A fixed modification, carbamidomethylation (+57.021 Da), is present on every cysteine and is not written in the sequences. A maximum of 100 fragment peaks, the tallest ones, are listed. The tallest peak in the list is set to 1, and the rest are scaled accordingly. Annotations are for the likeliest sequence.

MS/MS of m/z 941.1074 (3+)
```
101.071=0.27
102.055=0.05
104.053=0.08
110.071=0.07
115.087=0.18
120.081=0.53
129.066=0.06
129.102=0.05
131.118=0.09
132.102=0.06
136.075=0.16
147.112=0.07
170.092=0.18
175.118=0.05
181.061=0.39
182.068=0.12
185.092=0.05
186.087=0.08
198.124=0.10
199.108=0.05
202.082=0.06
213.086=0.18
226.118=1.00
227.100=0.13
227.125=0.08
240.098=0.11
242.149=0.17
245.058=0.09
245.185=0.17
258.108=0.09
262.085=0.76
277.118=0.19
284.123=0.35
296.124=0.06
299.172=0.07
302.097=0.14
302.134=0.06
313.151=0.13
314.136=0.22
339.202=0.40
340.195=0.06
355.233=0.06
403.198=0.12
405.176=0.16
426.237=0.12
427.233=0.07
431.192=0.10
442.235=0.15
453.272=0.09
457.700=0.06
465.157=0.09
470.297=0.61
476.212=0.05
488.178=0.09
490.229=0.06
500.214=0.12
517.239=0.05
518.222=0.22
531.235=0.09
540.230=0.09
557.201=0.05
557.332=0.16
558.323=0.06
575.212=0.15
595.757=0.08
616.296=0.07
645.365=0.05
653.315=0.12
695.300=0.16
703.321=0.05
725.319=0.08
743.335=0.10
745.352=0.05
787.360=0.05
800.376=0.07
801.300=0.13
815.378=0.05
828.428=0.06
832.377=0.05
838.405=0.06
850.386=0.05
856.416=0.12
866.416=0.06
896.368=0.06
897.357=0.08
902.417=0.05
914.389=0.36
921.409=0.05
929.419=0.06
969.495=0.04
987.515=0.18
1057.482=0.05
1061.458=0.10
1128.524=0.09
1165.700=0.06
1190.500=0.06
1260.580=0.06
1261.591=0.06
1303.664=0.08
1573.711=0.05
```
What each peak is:
132.102 y1
245.185 y2
470.297 y4
557.332 y5
987.515 y9
262.085 b2
488.178 b4
575.212 b5
801.300 b7
914.389 b8
1061.458 b9
1190.500 b10
355.233 y3-H2O
453.272 y4-NH3
969.495 y9-H2O
245.058 b2-NH3
557.201 b5-H2O
897.357 b8-NH3
284.123 internal PDA
296.124 internal PES-H2O
313.151 internal SPQ
314.136 internal PES
339.202 internal PQL
403.198 internal AFSP
405.176 internal FEQ
431.192 internal PDAF
476.212 internal FEQA
518.222 internal PDAFS
540.230 internal PESPE
616.296 internal PEIFE
653.315 internal PESPEI
101.071 imm. Q
102.055 imm. E
104.053 imm. M
120.081 imm. F
Top candidate: NM[+15.9949]PESPEIFEQAMSNLPDAFSPQLL
Estimated probability: 0.99
Modified residues: oxidation on M2 | Mass error: +0.6 ppm | Matched intensity: 48% | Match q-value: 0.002 | Observed mass: 2820.300 Da | Termini: one end was not made by the enzyme

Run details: Protein digestion was performed with trypsin. The peptide ions were fragmented by HCD; the mass spectrometer was Q Exactive HF.